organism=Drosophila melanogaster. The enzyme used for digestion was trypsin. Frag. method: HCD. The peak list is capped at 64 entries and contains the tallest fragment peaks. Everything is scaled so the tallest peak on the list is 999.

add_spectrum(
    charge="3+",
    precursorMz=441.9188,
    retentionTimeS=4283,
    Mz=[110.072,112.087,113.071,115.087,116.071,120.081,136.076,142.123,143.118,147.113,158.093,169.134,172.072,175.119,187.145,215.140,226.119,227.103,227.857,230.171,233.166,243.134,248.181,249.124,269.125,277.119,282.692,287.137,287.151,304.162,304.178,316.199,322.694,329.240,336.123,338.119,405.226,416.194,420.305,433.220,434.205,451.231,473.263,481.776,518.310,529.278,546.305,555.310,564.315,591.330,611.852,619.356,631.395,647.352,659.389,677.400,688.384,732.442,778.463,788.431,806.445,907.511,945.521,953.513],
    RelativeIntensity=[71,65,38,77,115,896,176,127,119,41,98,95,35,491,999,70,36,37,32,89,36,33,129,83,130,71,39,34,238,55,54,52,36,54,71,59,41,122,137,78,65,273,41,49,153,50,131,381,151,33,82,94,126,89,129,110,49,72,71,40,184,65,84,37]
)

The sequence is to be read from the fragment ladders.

Precursor m/z 441.9188 at 3+ works out to 1322.735 Da neutral mass.

The y ladder begins at 19.018 (water plus a proton) and is read from the C-terminus:
y1 175.119: +156.101 = R
y2 304.162: +129.043 = E
y3 451.231: +147.069 = F
y4 564.315: +113.084 = L/I
y5 677.400: +113.085 = L/I
y6 806.445: +129.045 = E
Going from the last y ion to the whole peptide (MH+): 517.30 = possibly C(+57.02) + K(+229.16) (order not shown)

b ions: N-terminus first, starting mass one proton (1.007):
b2 215.140: +214.133 = possibly L/I + T (order not shown)
b4 518.310: +303.170 = possibly F + R (order not shown)
b5 647.352: +129.042 = E

Together the steps give [214.133 Da][303.170 Da]ELLFER, with each open stretch written as its mass. L is written for L/I.

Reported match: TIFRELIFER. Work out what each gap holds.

TI weighs 214.132, for the gap of 214.133.
FR weighs 303.170, for the gap of 303.170.
Whole peptide: calculated 1322.735 Da, measured 1322.735.

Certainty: high
Peaks accounted for:
187.145 → a2
120.081 → imm. F
175.119 → y1
555.310 → y8 2+
451.231 → y3
806.445 → y6
518.310 → b4
564.315 → y4
546.305 → y4-H2O
659.389 → y5-H2O
677.400 → y5
158.093 → y1-NH3
619.356 → a5
647.352 → b5
945.521 → y7-NH3
249.124 → int. FE-CO
611.852 → y9 2+
433.220 → y3-H2O
277.119 → int. FE
215.140 → b2
112.087 → imm. R-NH3
434.205 → y3-NH3
304.162 → y2
304.178 → int. FR
481.776 → y7 2+
473.263 → y7-NH3 2+
788.431 → y6-H2O
226.119 → y3 2+
287.137 → y2-NH3
243.134 → int. EL